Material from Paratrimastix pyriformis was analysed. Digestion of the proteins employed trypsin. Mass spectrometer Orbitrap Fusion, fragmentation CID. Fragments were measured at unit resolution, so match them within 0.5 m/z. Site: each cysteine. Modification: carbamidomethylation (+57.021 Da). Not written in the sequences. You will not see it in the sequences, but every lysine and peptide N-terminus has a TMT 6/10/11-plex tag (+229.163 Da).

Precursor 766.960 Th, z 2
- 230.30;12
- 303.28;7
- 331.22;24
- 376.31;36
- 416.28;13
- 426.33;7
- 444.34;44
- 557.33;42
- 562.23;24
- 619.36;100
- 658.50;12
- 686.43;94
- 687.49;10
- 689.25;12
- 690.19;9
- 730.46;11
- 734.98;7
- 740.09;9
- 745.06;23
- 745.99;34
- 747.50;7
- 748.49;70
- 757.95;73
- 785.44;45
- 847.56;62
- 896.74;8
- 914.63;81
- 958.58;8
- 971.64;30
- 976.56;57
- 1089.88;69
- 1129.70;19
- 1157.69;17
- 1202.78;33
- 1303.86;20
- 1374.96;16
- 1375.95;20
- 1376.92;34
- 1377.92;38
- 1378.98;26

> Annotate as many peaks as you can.
  376.31 y1 +K
  562.23 y2 +W
  619.36 y3 +G
  748.49 y4 +E
  847.56 y5 +V
  976.56 y6 +E
  1202.78 y8 +IL
  331.22 b1 +T
  444.34 b2 +I
  557.33 b3 +L
  686.43 b4 +E
  785.44 b5 +V
  914.63 b6 +E
  971.64 b7 +G
  1157.69 b8 +W
  730.46 y4-H2O
  958.58 y6-H2O
  426.33 b2-H2O
  303.28 a1
  416.28 a2
  658.50 a4
  1129.70 a8
  757.95 precursor-H2O^2+
  687.49 b4 M+1

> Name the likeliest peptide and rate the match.
TILEVEGWK (almost certain, 99%)

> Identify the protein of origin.
Uncharacterized protein (PAPYR_1286, A0ABQ8UUR5), residues 24 to 32.

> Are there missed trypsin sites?
Count: 0.

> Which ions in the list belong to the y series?
y1, y2, y3, y4, y5, y6 and y8.

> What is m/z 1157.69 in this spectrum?
m/z 1157.69 is assigned as b8, that is, the first 8 residues (TILEVEGW), charge 1+.